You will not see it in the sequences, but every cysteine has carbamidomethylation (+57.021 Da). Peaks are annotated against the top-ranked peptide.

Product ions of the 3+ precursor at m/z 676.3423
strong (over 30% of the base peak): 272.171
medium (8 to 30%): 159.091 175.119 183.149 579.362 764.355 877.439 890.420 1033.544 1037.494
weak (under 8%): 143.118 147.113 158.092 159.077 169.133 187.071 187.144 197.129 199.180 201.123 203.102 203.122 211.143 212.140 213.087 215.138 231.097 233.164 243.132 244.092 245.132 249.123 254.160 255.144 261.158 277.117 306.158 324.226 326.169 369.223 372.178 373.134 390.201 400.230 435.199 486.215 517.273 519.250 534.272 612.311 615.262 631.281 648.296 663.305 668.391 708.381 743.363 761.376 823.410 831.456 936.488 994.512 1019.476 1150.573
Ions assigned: 175.12 is y1 +R, 272.17 is y2 +P, 534.27 is y4 +FD, 663.31 is y5 +E, 764.36 is y6 +T, 877.44 is y7 +I, 519.25 is b4, 648.30 is b5 +E, 761.38 is b6 +I, 890.42 is b7 +E, 1037.49 is b8 +F, 1150.57 is b9 +I, 158.09 is y1-NH3, 254.16 is y2-H2O, 255.14 is y2-NH3, 743.36 is b6-H2O, 1019.48 is b8-H2O, 187.14 is internal-IT-CO, 197.13 is internal-IT-H2O, 203.10 is internal-TE-CO, 213.09 is internal-DP, 215.14 is internal-IT, 231.10 is internal-TE, 233.16 is internal-FI-CO, 243.13 is internal-EI, 244.09 is internal-DQ, 249.12 is internal-EF-CO, 261.16 is internal-FI, 277.12 is internal-EF, 372.18 is internal-EIE, 373.13 is internal-DQE, 390.20 is internal-IEF, 486.22 is internal-DQEI
Proposed sequence: FKDQEIEFIITEFDPR
Match probability: 99%
Modifications: none
Elemental formula: C94H139N21O29
Calculated mass: 2026.0048 Da
Error: +0.2 ppm
Cleavages seen: 11 of 15
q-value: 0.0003
Precursor neutral mass: 2026.005 Da
Stretches of unproven order: F1-Q4, F13-D14

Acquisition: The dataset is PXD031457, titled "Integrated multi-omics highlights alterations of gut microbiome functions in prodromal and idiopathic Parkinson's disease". Experimental condition: organism: human gut metagenome; material: feces. Protein digestion was performed with trypsin. MS instrument: Q Exactive HF.